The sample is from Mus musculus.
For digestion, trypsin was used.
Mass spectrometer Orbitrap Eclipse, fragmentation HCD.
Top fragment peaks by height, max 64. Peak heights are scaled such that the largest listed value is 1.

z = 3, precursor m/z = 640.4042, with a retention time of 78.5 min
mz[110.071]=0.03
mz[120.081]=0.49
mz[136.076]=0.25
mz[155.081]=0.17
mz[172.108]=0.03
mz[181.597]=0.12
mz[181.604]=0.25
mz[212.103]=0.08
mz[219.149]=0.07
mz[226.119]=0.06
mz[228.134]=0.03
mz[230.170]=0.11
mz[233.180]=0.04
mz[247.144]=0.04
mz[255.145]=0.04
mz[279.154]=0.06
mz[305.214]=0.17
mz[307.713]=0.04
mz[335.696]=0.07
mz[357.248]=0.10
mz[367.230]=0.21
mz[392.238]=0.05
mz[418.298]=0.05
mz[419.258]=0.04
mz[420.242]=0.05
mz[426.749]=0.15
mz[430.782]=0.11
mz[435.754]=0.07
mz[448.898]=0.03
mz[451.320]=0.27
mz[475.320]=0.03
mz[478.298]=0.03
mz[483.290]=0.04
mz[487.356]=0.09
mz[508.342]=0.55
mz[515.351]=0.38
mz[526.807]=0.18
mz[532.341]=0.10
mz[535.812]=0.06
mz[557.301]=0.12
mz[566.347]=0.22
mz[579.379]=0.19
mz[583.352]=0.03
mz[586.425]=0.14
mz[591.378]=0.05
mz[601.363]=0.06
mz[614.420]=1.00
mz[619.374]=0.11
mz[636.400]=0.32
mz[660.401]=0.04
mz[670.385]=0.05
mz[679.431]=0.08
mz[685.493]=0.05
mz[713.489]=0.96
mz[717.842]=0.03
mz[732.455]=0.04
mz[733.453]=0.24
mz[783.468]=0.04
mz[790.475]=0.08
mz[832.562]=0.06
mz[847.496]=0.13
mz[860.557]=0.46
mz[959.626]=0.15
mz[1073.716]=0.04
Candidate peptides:
- [+304.2071]-PLVVFVLGGPGAGK[+304.2071], probability 99%
PTMs: a TMTpro tag on the N-terminus and a TMTpro tag on K14
Share of listed intensity explained: 69%
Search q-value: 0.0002
From protein: UMP-CMP kinase (Cmpk1, Q9DBP5)
Taxon: Mus musculus
Measured neutral mass: 1918.191 Da
Residues whose order the peaks leave open: P1-L2
Assignments: immonium F 120.081 | int GP 155.081 | int GGP 212.103 | int VF-CO 219.149 | int PGA 226.119 | int LGG 228.134 | int VF 247.144 | whole tag 305.214 | y5²⁺ 367.230 | y1 451.320 | a2 487.356 | y2 508.342 | b2 515.351 | y3 579.379 | a3 586.425 | b3 614.420 | y4-NH3 619.374 | y4 636.400 | a4 685.493 | b4 713.489 | y5 733.453 | y6 790.475 | a5 832.562 | y7 847.496 | b5 860.557 | b6 959.626